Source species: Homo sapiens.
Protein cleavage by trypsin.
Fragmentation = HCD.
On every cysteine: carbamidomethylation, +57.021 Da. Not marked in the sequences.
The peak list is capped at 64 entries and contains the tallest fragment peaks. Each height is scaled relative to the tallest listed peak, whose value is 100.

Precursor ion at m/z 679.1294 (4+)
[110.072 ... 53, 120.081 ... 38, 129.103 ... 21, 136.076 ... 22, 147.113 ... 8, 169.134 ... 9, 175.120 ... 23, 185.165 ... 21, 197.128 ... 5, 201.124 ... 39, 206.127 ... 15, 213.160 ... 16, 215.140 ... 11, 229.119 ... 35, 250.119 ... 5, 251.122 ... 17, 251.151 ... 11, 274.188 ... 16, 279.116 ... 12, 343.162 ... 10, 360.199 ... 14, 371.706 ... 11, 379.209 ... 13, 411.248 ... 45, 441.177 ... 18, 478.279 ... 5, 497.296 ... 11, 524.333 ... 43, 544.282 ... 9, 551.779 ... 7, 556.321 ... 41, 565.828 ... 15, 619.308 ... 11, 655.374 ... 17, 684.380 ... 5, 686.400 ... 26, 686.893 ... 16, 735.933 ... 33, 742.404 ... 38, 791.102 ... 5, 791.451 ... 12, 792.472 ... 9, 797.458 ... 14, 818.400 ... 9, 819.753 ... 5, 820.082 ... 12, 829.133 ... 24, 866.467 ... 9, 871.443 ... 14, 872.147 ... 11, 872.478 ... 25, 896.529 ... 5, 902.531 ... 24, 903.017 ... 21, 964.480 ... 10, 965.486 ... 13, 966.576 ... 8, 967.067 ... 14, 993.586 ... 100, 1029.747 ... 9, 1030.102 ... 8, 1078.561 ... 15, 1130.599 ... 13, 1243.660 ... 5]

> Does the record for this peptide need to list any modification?
Nope.

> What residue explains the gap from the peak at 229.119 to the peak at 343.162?
Observed difference: 114.043. Matching residue: asparagine (N). Residue mass: 114.043.

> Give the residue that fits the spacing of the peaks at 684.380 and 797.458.
It works out to 113.078, which fits leucine or isoleucine (L/I) (residue mass 113.084).

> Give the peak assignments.
immonium H 110.07, immonium Y 136.08, int. PV-CO 169.13, y1+ 175.12, int. IV-CO 185.17, int. PV 197.13, a2+ 201.12, int. IV 213.16, b2+ 229.12, int. IH 251.15, b3+ 343.16, y3+ 360.20, int. GAIH 379.21, int. NYY 441.18, y9++ 497.30, y5+ 556.32, y10++ 565.83, y6+ 684.38, y13++ 686.40, y14++ 735.93, y15++ 792.47, y7+ 797.46, y22+++ 829.13, y23+++ 872.15, y23+++ isotope 872.48, y8+ 896.53, y17++ 902.53, y18++ 966.58, y9+ 993.59

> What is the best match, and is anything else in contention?
VENYYLKGYIVGAIHPVIQPVGQR (almost certain, 99%)